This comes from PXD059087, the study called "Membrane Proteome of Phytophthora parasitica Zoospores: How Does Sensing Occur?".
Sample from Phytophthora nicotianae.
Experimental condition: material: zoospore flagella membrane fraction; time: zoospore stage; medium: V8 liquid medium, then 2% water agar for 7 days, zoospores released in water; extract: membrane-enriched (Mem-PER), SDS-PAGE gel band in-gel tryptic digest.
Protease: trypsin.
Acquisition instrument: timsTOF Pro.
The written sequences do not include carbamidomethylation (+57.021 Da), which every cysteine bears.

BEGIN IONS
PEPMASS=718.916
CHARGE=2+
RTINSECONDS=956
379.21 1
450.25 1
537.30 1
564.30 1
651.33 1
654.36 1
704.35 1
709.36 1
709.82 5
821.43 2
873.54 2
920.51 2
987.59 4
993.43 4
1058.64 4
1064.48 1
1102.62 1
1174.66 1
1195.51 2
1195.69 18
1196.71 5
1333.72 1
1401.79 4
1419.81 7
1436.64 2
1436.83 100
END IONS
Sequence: LQHANSAVVLSAVK
Assignment confidence: fairly high
PTMs: none
Calculated mass: 1435.8147 Da
Matched intensity: 77%
Bonds covered: 6 of 13
Protein: Beta-adaptin protein C (AM587_10008994, W2P8X7)
Position in protein: 264-277
Order not fixed by the main ion series: L1-Q2, S6-V8, L10-K14
Annotated peaks: 379.21: b3+, 450.25: b4+, 564.30: b5+, 704.35: b7-H2O+, 821.43: b8+, 873.54: y9+, 920.51: b9+, 987.59: y10+, 1102.62: b11-H2O+, 1195.69: y12+, 1436.83: precursor+